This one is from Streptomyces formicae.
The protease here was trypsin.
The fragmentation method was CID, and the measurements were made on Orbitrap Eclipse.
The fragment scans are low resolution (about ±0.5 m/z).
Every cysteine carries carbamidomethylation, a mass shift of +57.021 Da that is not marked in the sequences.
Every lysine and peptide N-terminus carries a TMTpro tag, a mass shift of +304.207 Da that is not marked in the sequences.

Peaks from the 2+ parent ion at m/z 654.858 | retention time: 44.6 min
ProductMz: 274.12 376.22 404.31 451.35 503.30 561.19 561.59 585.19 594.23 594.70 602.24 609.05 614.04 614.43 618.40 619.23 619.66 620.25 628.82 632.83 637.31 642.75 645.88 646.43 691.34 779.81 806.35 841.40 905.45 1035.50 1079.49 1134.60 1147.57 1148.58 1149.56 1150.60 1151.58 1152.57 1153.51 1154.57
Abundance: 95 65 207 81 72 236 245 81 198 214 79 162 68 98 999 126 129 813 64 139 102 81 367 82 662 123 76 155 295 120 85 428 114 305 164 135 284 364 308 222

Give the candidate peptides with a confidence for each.
VVDATTGADR
Estimated probability: 99%

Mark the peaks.
| m/z | ion |
|---|---|
| 620.25 | y6 |
| 691.34 | y7 |
| 806.35 | y8 |
| 905.45 | y9 |
| 404.31 | b1 |
| 503.30 | b2 |
| 618.40 | b3 |
| 1134.60 | b9 |
| 602.24 | y6-H2O |
| 376.22 | a1 |
| 645.88 | prec-H2O++ |
| 619.23 | b3 isotope |